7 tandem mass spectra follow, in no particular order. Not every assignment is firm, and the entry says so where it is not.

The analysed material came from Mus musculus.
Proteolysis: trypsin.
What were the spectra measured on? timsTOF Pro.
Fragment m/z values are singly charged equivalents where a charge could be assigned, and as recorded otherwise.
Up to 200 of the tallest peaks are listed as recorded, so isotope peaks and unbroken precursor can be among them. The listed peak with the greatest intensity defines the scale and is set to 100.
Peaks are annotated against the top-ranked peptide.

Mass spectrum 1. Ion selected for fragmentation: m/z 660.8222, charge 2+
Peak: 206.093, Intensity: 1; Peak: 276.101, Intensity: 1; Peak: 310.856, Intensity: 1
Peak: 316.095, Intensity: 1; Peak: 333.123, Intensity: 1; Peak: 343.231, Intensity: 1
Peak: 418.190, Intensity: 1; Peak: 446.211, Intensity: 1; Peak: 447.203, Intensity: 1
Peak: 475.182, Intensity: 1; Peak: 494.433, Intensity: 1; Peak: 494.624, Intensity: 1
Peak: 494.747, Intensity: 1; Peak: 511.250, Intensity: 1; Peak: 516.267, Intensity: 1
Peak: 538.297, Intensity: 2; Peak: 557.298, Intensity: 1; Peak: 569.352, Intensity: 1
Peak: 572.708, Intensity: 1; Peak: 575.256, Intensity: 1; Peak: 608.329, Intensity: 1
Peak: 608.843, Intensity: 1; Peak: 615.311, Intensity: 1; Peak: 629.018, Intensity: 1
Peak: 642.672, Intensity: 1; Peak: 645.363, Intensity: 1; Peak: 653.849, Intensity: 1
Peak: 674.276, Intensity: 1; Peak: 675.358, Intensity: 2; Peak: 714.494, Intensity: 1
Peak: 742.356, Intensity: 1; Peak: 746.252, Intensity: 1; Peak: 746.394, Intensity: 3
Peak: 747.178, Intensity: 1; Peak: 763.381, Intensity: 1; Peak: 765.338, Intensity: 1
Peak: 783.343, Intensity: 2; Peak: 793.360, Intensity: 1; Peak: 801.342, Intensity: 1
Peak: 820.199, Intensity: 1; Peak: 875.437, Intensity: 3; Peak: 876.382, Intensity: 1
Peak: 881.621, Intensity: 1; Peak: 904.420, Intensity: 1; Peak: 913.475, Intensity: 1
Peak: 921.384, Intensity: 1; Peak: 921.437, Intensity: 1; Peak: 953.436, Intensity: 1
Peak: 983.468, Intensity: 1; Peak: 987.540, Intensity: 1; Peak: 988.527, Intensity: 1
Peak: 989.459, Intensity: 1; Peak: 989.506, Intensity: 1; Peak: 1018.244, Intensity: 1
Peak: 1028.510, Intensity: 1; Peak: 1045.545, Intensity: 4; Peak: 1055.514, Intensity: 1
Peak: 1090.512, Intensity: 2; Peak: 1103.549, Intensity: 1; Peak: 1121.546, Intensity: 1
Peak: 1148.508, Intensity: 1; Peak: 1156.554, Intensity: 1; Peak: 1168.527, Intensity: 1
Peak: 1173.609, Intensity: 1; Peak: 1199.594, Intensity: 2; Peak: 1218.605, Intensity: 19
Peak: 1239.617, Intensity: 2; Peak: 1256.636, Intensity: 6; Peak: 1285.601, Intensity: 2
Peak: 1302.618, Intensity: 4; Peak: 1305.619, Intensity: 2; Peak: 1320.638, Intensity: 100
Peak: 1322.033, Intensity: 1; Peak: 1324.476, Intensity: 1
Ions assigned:
538.30 → y3 +K[Lactyl]YR
675.36 → y4 +H
746.39 → y5 +A
875.44 → y6 +E
988.53 → y7 +L
1045.55 → y8 +G
1173.61 → y9 +Q
276.10 → b2 +M[Oxidation]Q
333.12 → b3 +G
446.21 → b4 +L
575.26 → b5 +E
783.34 → b7 +AH
983.47 → b8 +K[Lactyl]
1028.51 → y8-NH3
316.10 → b3-NH3
511.25 → b5-CH4SO
765.34 → b7-H2O
1320.64 → precursor
Suggested sequence: M[Oxidation]QGLEAHK[Lactyl]YR
Confidence in the match: 40%

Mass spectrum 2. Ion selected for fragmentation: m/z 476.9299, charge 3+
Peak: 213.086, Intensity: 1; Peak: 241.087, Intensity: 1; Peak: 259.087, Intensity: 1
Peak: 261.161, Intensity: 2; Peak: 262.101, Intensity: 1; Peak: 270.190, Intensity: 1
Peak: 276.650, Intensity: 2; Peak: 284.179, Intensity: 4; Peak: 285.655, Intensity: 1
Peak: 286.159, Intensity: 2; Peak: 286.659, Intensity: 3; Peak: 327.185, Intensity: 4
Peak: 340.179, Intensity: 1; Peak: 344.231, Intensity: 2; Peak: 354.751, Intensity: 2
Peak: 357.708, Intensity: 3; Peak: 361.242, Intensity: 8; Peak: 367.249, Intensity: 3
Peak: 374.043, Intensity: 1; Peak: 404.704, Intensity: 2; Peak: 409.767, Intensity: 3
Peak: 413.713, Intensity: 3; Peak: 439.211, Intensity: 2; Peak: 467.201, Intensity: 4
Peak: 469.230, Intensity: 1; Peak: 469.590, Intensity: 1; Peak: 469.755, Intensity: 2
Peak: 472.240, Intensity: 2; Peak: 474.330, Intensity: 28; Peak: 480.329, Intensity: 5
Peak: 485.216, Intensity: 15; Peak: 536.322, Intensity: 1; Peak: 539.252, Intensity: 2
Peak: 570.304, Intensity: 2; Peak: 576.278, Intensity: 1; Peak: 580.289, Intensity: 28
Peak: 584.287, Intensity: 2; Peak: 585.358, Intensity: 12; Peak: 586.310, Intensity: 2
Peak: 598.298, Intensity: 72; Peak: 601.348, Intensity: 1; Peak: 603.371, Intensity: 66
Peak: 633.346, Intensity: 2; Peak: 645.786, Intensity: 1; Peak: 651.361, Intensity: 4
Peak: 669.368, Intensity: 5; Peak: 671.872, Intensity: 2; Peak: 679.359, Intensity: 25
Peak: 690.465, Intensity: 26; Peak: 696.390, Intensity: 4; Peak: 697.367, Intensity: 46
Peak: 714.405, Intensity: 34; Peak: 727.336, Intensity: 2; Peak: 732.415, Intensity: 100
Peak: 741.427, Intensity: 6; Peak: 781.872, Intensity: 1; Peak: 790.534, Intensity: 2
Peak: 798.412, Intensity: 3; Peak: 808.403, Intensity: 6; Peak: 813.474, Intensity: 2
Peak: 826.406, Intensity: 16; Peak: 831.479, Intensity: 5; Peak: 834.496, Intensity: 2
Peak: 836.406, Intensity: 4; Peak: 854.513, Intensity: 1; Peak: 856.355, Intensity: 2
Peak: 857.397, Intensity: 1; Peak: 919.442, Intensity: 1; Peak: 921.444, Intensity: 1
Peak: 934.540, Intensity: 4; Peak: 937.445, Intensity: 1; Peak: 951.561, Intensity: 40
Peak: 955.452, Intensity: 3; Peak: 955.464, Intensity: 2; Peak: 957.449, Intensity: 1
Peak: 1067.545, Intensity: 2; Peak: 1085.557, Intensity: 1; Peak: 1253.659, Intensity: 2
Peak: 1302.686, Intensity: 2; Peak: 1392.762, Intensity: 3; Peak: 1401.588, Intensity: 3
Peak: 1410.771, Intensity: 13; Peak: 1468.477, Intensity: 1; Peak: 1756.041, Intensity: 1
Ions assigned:
361.24 → y2 +K[hydroxyisobutyryl]K
474.33 → y3 +L
603.37 → y4 +E
732.42 → y5 +E
831.48 → y6 +V
485.22 → b4
598.30 → b5 +L
697.37 → b6 +V
826.41 → b7 +E
413.71 → b7 2+
955.45 → b8 +E
585.36 → y4-H2O
714.41 → y5-H2O
357.71 → y5-H2O 2+
813.47 → y6-H2O
467.20 → b4-H2O
580.29 → b5-H2O
679.36 → b6-H2O
340.18 → b6-H2O 2+
808.40 → b7-H2O
404.70 → b7-H2O 2+
937.45 → b8-H2O
469.23 → b8-H2O 2+
570.30 → a5
669.37 → a6
798.41 → a7
261.16 → int. FL
586.31 → int. EELK[hydroxyisobutyryl]
Suggested sequence: EAHFLVEELK[hydroxyisobutyryl]K
Confidence in the match: 80%
Could also be: EAHFLVEELKK[hydroxyisobutyryl] 10%
The site of the modification is ambiguous.

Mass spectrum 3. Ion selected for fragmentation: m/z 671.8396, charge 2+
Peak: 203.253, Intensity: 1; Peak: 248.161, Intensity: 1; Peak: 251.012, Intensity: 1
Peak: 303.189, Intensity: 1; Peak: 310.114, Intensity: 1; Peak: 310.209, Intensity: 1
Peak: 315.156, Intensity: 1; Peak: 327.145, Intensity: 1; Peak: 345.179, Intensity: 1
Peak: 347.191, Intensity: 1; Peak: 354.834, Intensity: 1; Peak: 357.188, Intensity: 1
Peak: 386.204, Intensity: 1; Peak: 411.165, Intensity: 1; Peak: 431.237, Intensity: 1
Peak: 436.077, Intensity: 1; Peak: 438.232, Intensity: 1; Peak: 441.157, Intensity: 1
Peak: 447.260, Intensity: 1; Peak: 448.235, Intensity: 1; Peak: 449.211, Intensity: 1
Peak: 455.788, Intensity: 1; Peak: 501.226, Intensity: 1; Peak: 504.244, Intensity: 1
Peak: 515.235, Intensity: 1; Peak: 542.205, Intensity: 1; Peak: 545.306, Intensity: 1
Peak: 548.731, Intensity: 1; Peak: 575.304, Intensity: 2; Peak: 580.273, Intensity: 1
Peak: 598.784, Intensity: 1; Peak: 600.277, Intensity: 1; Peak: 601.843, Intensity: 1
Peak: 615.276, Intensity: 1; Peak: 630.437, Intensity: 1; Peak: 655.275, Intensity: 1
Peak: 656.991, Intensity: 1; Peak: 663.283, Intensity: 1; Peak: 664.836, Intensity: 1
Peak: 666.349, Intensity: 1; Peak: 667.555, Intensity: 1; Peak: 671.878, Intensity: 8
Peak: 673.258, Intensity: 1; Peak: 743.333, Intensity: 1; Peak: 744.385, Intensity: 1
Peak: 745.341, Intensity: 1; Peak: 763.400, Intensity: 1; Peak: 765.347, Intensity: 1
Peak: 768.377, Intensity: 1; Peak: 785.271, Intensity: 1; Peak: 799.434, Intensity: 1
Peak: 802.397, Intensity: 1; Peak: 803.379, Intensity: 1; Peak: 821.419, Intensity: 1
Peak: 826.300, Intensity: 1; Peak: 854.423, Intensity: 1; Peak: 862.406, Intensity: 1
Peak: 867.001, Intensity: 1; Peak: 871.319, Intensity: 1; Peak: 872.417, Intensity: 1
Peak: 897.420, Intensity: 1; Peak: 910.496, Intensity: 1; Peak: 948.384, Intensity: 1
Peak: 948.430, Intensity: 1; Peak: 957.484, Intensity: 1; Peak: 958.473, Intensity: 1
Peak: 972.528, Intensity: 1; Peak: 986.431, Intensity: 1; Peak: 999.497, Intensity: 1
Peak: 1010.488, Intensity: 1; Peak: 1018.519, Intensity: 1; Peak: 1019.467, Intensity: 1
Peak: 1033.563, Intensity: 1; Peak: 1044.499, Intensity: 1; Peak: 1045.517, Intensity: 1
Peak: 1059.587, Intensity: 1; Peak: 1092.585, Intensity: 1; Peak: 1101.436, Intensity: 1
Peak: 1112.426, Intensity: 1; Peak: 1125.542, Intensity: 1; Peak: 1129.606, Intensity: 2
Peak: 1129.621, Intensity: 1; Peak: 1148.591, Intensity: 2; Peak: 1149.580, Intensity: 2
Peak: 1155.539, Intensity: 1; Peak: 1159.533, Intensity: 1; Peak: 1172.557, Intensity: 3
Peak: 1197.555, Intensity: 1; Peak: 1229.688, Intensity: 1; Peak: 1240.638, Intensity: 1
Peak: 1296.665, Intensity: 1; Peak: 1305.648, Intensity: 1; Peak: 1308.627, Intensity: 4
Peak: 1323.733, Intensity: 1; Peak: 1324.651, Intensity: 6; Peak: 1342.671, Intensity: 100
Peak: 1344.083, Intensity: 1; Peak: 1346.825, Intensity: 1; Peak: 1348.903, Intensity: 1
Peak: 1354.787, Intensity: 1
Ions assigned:
347.19 → y3 +EAK
575.30 → y5 +EV
1033.56 → y8 +MK[hydroxyisobutyryl]I
1148.59 → y9 +D
310.11 → b3 +GHD
441.16 → b4 +M
768.38 → b6 +K[hydroxyisobutyryl]I
897.42 → b7 +E
449.21 → b7 2+
1125.54 → b9 +VE
598.78 → b10 2+ +A
1342.67 → precursor
Suggested sequence: GHDMK[hydroxyisobutyryl]IEVEAK
Confidence in the match: 35%

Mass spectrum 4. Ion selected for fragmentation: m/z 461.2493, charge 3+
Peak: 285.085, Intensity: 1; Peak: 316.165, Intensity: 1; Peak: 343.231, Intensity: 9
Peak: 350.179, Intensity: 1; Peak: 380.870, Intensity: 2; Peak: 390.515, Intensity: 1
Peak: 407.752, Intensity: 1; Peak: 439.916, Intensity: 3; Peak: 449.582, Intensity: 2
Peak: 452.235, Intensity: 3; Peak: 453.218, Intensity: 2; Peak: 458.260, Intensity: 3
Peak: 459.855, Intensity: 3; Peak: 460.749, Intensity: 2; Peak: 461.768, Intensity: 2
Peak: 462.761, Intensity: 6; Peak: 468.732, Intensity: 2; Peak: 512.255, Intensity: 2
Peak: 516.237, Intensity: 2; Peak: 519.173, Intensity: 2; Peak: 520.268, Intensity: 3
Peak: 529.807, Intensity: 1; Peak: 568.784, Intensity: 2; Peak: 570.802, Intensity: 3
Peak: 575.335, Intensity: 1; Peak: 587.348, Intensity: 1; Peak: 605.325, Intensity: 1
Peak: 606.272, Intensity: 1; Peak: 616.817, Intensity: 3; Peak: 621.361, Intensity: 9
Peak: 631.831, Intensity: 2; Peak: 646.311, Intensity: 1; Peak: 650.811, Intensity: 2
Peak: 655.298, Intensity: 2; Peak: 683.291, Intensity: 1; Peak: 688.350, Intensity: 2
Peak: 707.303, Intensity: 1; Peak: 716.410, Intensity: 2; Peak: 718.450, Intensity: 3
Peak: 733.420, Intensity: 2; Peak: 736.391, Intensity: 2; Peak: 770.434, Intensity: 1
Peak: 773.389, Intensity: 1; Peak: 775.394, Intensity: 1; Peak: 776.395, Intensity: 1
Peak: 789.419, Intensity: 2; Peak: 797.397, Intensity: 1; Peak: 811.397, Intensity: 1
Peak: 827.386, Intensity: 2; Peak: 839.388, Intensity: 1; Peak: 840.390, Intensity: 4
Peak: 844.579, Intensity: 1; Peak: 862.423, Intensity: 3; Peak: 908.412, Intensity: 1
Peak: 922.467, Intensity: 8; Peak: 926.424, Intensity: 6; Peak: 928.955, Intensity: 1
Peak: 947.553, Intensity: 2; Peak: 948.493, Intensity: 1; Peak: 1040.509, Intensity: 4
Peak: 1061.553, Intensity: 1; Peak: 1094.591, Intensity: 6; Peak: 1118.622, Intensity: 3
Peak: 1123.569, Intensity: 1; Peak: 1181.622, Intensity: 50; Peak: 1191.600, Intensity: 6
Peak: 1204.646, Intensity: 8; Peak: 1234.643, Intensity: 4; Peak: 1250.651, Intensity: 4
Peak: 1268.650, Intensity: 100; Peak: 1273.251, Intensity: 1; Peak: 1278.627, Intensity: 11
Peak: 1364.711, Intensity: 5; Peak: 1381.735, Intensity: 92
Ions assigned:
343.23 → y3 +PVK
458.26 → y4 +D
733.42 → y6 +FK
947.55 → y7 +K[hydroxyisobutyryl]
1094.59 → y8 +M[Oxidation]
1181.62 → y9 +S
1268.65 → y10 +S
568.78 → b9 2+
1204.65 → y10-CH4SO
1250.65 → y10-H2O
439.92 → precursor-CH4SO 3+
1381.74 → precursor
605.33 → int. K[hydroxyisobutyryl]FKD
Suggested sequence: LSSM[Oxidation]K[hydroxyisobutyryl]FKDPVK
Confidence in the match: 85%
Could also be: LSSM[Oxidation]KFK[hydroxyisobutyryl]DPVK 5%
The site of the modification is ambiguous.

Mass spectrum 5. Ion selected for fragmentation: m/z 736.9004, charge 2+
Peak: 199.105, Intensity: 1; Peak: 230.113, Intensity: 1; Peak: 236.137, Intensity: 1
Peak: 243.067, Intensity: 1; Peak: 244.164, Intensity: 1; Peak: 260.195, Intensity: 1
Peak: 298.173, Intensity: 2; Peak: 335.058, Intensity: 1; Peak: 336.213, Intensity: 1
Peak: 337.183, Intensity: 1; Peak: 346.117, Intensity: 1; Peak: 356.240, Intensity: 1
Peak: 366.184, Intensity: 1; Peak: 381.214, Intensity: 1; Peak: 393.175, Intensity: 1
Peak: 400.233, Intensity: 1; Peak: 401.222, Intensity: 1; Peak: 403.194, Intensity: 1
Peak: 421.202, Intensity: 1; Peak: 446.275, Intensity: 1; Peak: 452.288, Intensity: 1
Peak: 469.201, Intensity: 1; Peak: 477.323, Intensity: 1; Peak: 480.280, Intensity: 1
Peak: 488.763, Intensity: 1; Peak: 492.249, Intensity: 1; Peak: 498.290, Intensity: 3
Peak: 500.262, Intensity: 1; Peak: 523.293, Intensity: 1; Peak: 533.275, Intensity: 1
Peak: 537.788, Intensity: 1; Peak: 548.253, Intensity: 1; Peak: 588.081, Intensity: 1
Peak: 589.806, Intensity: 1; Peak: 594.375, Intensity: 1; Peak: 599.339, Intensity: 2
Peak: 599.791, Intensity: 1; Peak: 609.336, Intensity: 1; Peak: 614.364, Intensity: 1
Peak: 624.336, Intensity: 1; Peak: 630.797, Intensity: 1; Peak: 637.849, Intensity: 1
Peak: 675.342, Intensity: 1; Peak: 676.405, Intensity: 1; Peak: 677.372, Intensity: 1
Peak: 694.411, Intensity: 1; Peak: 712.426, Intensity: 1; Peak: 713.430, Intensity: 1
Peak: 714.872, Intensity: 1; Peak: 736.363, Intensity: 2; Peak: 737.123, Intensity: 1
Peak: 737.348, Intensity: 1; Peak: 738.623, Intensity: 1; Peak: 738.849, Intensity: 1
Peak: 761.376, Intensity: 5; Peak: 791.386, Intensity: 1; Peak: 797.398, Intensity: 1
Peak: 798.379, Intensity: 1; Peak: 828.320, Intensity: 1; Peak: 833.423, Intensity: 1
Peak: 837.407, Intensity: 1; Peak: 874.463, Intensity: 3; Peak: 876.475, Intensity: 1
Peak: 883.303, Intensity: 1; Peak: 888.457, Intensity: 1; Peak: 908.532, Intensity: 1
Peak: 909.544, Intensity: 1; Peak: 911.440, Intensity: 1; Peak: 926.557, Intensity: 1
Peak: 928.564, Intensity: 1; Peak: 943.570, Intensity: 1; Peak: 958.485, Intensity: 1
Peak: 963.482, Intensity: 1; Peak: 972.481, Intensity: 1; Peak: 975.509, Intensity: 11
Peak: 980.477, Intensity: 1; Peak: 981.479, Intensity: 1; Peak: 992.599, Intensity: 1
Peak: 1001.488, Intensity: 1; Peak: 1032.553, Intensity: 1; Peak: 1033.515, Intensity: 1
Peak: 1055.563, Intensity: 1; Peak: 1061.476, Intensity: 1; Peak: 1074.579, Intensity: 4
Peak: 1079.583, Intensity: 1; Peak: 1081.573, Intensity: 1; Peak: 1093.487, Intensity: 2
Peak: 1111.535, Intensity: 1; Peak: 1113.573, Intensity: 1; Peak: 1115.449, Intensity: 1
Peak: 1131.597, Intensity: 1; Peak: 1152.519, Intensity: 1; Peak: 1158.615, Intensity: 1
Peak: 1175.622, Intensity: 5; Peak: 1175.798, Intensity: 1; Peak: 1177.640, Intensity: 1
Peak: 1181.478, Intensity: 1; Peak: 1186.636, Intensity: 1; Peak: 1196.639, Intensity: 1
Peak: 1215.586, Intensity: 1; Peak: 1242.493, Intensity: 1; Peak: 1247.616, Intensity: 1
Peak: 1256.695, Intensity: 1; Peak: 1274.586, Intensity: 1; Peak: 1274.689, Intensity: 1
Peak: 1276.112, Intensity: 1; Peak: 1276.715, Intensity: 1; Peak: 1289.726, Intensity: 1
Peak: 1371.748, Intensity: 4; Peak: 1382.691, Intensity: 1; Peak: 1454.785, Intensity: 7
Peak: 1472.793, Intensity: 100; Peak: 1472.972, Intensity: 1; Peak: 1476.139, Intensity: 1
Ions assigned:
761.38 → y5
874.46 → y6 +L
975.51 → y7 +T
1074.58 → y8 +V
537.79 → y8 2+
1175.62 → y9 +T
1274.69 → y10 +V
637.85 → y10 2+
1371.75 → y11 +P
199.11 → b2 +TP
298.17 → b3 +V
498.29 → b5 +TV
599.34 → b6 +T
712.43 → b7 +L
926.56 → b8 +K[hydroxyisobutyryl]
958.49 → y7-NH3
1158.62 → y9-NH3
1256.70 → y10-H2O
677.37 → y11-H2O 2+
381.21 → b4-H2O
480.28 → b5-H2O
694.41 → b7-H2O
908.53 → b8-H2O
1472.79 → precursor
Suggested sequence: TPVTVTLK[hydroxyisobutyryl]ENER
Confidence in the match: 85%

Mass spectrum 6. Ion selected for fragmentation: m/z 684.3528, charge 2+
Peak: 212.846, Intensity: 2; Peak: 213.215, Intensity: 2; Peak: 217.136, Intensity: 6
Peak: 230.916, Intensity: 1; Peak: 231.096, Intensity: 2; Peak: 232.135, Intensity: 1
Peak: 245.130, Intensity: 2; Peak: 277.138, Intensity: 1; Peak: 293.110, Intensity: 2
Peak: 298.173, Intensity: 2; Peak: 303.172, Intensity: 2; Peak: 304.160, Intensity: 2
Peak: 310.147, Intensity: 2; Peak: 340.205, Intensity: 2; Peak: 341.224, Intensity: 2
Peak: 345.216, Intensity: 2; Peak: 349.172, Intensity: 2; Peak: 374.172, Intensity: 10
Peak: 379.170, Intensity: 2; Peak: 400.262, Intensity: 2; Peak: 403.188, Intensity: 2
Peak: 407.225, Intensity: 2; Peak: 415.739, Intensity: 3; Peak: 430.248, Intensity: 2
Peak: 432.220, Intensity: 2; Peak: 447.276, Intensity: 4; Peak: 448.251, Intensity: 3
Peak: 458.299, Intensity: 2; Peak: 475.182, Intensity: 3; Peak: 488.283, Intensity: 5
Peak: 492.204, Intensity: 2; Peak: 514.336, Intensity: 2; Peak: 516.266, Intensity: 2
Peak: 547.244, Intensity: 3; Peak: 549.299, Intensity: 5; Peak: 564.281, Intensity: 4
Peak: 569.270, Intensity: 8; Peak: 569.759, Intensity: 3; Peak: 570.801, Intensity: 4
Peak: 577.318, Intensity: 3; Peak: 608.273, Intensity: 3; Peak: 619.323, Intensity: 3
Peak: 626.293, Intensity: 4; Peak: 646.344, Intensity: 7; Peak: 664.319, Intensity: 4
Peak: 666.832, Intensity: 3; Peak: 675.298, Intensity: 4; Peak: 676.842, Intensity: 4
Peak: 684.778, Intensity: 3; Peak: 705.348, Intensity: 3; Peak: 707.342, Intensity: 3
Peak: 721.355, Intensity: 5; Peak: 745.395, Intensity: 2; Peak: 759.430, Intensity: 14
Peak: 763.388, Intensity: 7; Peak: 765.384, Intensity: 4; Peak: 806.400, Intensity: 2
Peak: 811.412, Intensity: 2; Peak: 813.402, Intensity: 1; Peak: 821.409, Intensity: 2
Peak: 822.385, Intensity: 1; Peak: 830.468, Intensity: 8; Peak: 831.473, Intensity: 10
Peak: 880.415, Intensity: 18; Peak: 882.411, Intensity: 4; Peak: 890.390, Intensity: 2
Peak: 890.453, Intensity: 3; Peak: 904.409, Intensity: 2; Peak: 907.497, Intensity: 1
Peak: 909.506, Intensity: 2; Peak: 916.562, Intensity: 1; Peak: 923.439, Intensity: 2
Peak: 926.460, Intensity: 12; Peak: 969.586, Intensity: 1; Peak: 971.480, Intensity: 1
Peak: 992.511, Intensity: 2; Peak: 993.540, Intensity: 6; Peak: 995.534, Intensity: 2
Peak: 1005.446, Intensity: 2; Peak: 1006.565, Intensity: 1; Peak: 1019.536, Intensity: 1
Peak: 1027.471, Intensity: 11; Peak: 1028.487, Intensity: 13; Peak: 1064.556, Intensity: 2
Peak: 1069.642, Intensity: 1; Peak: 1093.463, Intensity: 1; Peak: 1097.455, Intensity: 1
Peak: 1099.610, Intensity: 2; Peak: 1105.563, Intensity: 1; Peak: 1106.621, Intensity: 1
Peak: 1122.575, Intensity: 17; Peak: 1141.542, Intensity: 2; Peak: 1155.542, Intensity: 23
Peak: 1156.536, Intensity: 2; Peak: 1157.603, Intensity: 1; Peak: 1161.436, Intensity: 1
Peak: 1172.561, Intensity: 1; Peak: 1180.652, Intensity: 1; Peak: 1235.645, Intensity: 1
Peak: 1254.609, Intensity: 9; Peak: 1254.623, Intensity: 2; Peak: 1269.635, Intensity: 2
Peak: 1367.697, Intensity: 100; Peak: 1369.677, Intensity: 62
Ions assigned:
577.32 → y4
765.38 → y6 +TS
880.42 → y7 +D
1027.47 → y8 +F
1155.54 → y9 +Q
1254.61 → y10 +V
341.22 → b3 +LVQ
488.28 → b4 +F
646.34 → y5-H2O
569.27 → y9-H2O 2+
569.76 → y9-NH3 2+
904.41 → b8-H2O
1367.70 → precursor
1156.54 → y9 13C
Suggested sequence: LVQFDTSMK[hydroxyisobutyryl]GR
Confidence in the match: 90%

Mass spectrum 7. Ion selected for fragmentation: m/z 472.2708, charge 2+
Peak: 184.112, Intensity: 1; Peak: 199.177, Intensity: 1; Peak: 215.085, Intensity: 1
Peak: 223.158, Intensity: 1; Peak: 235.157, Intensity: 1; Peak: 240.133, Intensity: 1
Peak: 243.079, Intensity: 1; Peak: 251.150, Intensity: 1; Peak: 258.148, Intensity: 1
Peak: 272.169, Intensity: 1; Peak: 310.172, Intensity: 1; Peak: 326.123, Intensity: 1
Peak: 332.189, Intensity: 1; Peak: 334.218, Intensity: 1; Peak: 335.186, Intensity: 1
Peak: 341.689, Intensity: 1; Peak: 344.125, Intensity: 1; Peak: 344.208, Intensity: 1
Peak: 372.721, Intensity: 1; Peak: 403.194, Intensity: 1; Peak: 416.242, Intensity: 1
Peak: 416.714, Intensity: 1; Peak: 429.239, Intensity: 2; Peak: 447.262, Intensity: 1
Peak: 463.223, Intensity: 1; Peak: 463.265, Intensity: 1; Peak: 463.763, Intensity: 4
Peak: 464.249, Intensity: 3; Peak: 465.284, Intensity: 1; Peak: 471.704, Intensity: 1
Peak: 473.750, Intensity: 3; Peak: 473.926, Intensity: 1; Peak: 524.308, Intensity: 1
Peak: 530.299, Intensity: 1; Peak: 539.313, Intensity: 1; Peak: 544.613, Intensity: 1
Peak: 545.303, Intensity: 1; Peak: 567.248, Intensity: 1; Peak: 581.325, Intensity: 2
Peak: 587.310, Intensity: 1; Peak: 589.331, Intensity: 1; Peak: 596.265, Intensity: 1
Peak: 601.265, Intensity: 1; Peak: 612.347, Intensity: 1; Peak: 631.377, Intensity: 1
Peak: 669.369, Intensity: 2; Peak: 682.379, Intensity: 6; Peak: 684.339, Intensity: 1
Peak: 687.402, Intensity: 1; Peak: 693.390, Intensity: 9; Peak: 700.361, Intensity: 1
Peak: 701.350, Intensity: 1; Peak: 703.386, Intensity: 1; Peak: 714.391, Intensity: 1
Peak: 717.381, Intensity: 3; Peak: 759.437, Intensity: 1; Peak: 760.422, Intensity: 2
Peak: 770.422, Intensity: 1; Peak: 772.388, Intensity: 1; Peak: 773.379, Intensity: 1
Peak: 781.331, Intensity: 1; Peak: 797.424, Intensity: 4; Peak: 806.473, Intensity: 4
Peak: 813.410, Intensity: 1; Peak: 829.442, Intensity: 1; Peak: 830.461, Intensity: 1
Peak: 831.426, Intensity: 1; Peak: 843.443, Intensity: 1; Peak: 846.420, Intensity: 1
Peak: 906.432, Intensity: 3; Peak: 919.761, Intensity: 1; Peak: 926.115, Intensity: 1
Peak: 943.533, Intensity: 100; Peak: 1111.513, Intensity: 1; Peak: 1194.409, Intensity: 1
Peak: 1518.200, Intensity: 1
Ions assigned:
332.19 → y3 +GQK
240.13 → y4 2+ +F
693.39 → y5 +K[hydroxyisobutyryl]
806.47 → y6 +I
251.15 → b2 +HI
465.28 → b3 +K[hydroxyisobutyryl]
612.35 → b4 +F
669.37 → b5 +G
335.19 → b5 2+
797.42 → b6 +Q
463.27 → precursor-H2O 2+
943.53 → precursor
Suggested sequence: HIK[hydroxyisobutyryl]FGQK
Confidence in the match: 90%